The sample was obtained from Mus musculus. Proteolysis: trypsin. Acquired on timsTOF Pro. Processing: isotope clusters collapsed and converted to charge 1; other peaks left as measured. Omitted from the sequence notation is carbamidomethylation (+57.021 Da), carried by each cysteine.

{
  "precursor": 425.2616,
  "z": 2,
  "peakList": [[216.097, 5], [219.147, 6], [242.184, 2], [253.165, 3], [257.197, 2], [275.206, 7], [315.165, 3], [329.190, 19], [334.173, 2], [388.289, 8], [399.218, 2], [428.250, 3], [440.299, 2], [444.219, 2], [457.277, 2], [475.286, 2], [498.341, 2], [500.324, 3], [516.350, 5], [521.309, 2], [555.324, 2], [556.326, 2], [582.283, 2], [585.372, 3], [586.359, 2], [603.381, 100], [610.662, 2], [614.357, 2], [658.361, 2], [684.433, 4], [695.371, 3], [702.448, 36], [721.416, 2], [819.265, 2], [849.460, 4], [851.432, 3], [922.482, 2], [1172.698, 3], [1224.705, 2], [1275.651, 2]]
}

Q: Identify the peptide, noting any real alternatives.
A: FVSQLKK (very high, 99%)

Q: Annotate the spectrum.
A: 216.097 (internal SQ), 219.147 (a2), 242.184 (internal LK), 257.197 (y2-H2O), 275.206 (y2), 315.165 (internal VSQ), 334.173 (b3), 388.289 (y3), 428.250 (internal VSQL), 444.219 (b4-H2O), 457.277 (internal SQLK), 498.341 (y4-H2O), 516.350 (y4), 585.372 (y5-H2O), 586.359 (y5-NH3), 603.381 (y5), 684.433 (y6-H2O), 702.448 (y6)

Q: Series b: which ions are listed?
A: b3.

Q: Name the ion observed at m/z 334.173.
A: Assignment for m/z 334.173: b3, i.e. the first 3 residues (FVS), charge 1+.

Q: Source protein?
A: Large ribosomal subunit protein eL20 (Rpl18a, P62717), residues 47 to 53.